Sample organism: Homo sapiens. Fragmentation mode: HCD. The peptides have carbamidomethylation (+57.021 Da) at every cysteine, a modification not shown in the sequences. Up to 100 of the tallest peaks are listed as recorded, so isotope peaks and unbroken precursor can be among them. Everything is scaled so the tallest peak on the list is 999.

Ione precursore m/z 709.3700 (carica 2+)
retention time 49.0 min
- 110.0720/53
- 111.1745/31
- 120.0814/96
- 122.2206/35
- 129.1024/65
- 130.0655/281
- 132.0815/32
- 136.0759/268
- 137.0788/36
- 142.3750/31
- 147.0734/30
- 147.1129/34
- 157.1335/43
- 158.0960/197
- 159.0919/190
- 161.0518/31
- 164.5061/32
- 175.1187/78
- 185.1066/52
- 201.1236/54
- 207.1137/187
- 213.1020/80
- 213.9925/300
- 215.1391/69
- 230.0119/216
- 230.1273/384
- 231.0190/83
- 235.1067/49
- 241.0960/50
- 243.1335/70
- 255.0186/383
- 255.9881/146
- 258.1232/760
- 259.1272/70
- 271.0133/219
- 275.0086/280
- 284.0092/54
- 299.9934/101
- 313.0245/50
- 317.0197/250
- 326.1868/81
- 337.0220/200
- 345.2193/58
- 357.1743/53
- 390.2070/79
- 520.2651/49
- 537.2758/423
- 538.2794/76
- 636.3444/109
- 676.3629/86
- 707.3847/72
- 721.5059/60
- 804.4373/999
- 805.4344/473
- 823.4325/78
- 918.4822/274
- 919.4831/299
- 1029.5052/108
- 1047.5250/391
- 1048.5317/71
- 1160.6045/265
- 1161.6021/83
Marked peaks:
175.1187,y1 +R
390.2070,y3 +TN
537.2758,y4 +F
636.3444,y5 +V
707.3847,y6 +A
804.4373,y7 +P
918.4822,y8 +N
1047.5250,y9 +E
1160.6045,y10 +I
258.1232,b2 +WA
1029.5052,y9-H2O
230.1273,a2
215.1391,int IE-CO
243.1335,int IE
357.1743,int IEN
120.0814,immonium F
159.0919,immonium W
259.1272,b2 iso1
538.2794,y4 iso1
805.4344,y7 iso1
919.4831,y8 iso1
1048.5317,y9 iso1
1161.6021,y10 iso1
Likeliest peptide: WAIENPAVFTNR (prob. 0.90)
Intensity explained: 56%
Bond coverage: 9 of 11
Organism: Homo sapiens
Observed mass: 1416.725 Da